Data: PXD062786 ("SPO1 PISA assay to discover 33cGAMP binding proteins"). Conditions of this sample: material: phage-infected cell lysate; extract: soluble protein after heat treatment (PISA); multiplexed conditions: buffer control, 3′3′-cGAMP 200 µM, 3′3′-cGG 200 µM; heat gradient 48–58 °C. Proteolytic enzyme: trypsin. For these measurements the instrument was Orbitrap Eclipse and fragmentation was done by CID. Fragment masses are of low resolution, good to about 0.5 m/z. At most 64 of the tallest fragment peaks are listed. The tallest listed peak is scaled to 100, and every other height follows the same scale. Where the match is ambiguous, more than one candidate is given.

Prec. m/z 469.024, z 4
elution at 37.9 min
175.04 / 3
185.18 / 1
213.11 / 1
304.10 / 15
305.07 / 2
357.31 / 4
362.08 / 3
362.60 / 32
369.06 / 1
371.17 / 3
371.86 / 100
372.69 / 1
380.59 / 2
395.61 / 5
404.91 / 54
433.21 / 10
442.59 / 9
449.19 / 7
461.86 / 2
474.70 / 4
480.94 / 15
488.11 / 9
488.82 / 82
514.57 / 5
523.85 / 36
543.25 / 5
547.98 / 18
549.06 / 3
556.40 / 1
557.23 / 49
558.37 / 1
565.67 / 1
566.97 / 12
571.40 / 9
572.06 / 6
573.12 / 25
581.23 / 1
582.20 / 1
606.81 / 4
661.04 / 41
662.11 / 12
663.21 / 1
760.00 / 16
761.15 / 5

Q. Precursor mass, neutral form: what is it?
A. Evaluating 4 × (m/z − 1.00728) gives 1872.067 Da.

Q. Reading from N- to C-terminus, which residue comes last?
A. Arginine [R].

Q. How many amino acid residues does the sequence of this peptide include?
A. The peptide has 11 residues.

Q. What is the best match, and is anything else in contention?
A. [TMTpro]-K[TMTpro]APAHVIDEER
Match probability: 0.99

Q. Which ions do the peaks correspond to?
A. 175.04 (y1); 304.10 (y2); 371.86 (b5+++); 380.59 (y6++); 404.91 (b6+++ or b2++); 433.21 (y3); 442.59 (b7+++); 449.19 (y7++); 480.94 (b8+++); 488.82 (b4++); 523.85 (b9+++); 547.98 (y4); 549.06 (y4 isotope); 557.23 (b5++); 566.97 (b10+++); 606.81 (b6++); 661.04 (y5); 662.11 (y5 isotope); 760.00 (y6); 761.15 (y6 isotope)

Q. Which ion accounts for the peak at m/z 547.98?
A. m/z 547.98 = y4; the last 4 residues (DEER), charge 1+.

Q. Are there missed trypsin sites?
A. No cut occurred after K1, so the count is 1.

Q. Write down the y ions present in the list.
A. y1, y2, y3, y4, y5, y6 and y7.

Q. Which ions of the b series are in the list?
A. b4, b5, b6, b7, b8, b9 and b10.